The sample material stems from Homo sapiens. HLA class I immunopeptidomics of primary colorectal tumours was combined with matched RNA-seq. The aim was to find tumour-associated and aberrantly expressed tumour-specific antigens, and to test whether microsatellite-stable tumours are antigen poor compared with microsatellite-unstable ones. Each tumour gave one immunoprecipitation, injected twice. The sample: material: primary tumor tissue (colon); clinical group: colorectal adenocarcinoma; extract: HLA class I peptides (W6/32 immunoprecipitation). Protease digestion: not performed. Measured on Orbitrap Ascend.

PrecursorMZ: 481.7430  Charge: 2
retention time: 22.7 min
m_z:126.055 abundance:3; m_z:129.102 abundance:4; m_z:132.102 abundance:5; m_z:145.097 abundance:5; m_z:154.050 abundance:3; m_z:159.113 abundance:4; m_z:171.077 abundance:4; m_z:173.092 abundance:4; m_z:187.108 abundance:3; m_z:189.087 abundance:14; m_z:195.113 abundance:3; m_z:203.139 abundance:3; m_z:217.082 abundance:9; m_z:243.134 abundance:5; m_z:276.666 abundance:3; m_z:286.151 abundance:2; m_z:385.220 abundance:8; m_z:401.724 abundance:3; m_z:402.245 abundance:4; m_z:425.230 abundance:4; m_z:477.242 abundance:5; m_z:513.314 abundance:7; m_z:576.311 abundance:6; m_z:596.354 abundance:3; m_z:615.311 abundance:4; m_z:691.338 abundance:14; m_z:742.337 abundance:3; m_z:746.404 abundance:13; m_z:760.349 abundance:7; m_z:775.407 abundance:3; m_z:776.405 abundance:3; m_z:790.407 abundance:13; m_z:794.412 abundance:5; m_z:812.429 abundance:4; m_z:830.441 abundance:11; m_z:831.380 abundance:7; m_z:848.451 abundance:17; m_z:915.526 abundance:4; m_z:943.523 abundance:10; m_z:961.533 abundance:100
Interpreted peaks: y1 = 132.102, a2 = 189.087, y2 = 203.139, b2 = 217.082, b7-H2O = 742.337, y7 = 746.404, b7 = 760.349, b8 = 831.380
Sequence: SETDKQAAL [60%]; alternatively SEKSEQAAL [25%]
Different peptides fit this precursor.